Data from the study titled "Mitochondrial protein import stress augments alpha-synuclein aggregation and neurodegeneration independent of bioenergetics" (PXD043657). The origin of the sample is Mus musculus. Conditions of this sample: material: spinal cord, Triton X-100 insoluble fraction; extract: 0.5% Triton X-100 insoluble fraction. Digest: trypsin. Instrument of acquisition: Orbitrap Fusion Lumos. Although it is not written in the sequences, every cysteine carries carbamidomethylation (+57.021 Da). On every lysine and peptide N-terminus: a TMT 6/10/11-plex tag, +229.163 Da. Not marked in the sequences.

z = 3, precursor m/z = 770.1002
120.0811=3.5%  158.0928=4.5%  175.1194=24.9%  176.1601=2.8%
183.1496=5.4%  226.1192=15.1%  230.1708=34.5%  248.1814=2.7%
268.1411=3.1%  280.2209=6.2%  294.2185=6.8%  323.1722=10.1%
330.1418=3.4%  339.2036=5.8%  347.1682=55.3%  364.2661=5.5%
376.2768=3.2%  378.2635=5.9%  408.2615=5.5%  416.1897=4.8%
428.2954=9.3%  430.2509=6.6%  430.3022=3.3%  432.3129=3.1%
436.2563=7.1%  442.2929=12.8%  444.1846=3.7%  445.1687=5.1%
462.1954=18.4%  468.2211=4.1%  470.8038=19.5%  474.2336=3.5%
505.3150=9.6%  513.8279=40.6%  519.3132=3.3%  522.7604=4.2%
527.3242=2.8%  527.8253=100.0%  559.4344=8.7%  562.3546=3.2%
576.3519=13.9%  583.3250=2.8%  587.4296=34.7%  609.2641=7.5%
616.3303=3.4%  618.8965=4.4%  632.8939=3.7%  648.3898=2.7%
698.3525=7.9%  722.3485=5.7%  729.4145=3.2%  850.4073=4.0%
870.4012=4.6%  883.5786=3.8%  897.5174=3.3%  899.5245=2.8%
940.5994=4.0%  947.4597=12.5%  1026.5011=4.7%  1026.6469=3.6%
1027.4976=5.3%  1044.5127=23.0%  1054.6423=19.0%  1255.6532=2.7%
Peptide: KPAQGNPLPPQIFN(deam)GDR
Assignment confidence: 0.99
Mods: deamidation on N14; Precursor mass error: +2.0 ppm; Share of listed intensity explained: 78%; Cleavages seen: 14 of 16; Protein's organism: Mus musculus; Precursor neutral mass: 2307.279 Da; Order not fixed by the main ion series: P2-A3, G15-D16
Fragment assignments:
120.0811=3.5%[imm. F]  158.0928=4.5%[y1-NH3]  175.1194=24.9%[y1]  176.1601=2.8%[unassigned]
183.1496=5.4%[unassigned]  226.1192=15.1%[internal PQ]  230.1708=34.5%[intact tag]  248.1814=2.7%[unassigned]
268.1411=3.1%[unassigned]  280.2209=6.2%[unassigned]  294.2185=6.8%[b1(2+)]  323.1722=10.1%[internal PPQ]
330.1418=3.4%[y3-NH3]  339.2036=5.8%[internal PQI]  347.1682=55.3%[y3]  364.2661=5.5%[unassigned]
376.2768=3.2%[unassigned]  378.2635=5.9%[b3(2+)]  408.2615=5.5%[unassigned]  416.1897=4.8%[unassigned]
428.2954=9.3%[unassigned]  430.2509=6.6%[unassigned]  430.3022=3.3%[unassigned]  432.3129=3.1%[unassigned]
436.2563=7.1%[internal LPPQ]  442.2929=12.8%[b4(2+)]  444.1846=3.7%[y4-H2O]  445.1687=5.1%[y4-NH3]
462.1954=18.4%[y4]  468.2211=4.1%[internal PAQGN]  470.8038=19.5%[b5(2+)]  474.2336=3.5%[y8(2+)]
505.3150=9.6%[unassigned]  513.8279=40.6%[unassigned]  519.3132=3.3%[b6-NH3(2+)]  522.7604=4.2%[y9(2+)]
527.3242=2.8%[unassigned]  527.8253=100.0%[b6(2+)]  559.4344=8.7%[a1]  562.3546=3.2%[unassigned]
576.3519=13.9%[b7(2+)]  583.3250=2.8%[internal PPQIF]  587.4296=34.7%[b1]  609.2641=7.5%[y5]
616.3303=3.4%[unassigned]  618.8965=4.4%[unassigned]  632.8939=3.7%[b8(2+)]  648.3898=2.7%[unassigned]
698.3525=7.9%[internal PPQIFN(deam)]  722.3485=5.7%[y6]  729.4145=3.2%[unassigned]  850.4073=4.0%[y7]
870.4012=4.6%[unassigned]  883.5786=3.8%[b4]  897.5174=3.3%[unassigned]  899.5245=2.8%[unassigned]
940.5994=4.0%[b5]  947.4597=12.5%[y8]  1026.5011=4.7%[y9-H2O]  1026.6469=3.6%[a6]
1027.4976=5.3%[y9-H2O 13C]  1044.5127=23.0%[y9]  1054.6423=19.0%[b6]  1255.6532=2.7%[unassigned]